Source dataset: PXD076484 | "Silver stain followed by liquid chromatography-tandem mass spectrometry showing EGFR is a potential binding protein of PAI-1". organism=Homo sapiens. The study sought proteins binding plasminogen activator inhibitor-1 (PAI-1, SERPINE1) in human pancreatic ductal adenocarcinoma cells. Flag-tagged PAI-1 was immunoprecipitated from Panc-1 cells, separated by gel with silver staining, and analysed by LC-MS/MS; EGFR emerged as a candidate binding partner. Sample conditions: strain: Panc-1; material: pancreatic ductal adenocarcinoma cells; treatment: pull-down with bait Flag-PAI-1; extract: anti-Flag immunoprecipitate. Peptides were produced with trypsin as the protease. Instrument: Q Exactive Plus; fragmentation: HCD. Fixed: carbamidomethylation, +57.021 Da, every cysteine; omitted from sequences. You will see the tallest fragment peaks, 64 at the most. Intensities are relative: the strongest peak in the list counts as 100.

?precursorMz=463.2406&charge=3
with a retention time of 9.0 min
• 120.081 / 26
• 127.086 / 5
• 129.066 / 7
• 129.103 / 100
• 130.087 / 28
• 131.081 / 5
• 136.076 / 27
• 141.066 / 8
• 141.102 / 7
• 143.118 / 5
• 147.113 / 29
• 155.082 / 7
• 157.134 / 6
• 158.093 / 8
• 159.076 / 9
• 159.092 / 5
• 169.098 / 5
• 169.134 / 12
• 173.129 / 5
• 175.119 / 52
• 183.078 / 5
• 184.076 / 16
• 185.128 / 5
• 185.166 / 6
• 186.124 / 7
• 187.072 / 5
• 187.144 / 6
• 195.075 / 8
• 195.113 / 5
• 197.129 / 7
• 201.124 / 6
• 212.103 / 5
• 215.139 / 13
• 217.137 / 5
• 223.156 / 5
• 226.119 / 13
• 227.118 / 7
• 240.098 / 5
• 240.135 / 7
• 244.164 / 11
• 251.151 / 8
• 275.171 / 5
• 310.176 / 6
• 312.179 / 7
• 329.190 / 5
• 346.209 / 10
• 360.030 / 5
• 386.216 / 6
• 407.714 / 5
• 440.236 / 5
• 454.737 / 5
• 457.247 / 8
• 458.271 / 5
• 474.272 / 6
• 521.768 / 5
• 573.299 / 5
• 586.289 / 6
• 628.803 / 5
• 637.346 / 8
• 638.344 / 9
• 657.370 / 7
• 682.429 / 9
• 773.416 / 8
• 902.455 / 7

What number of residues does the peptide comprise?
13 residues long.

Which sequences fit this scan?
LEDKEGEIQAGAK
Confidence: high, 99%

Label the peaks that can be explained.
129.103 (y1-H2O), 130.087 (y1-NH3), 147.113 (y1), 201.124 (y2-NH3), 215.139 (a2), 275.171 (y3), 346.209 (y4), 457.247 (y5-NH3), 474.272 (y5), 573.299 (y11++), 628.803 (y12-H2O++), 773.416 (y8), 902.455 (y9)

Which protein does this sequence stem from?
Cytoplasmic dynein 1 intermediate chain 2 (DYNC1I2, Q13409), residues 252 to 264.

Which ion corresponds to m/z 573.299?
The m/z 573.299 peak is y11++, meaning the last 11 residues (DKEGEIQAGAK), charge 2+.

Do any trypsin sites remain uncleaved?
1 (after K4).

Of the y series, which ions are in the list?
y1, y3, y4, y5, y8, y9 and y11.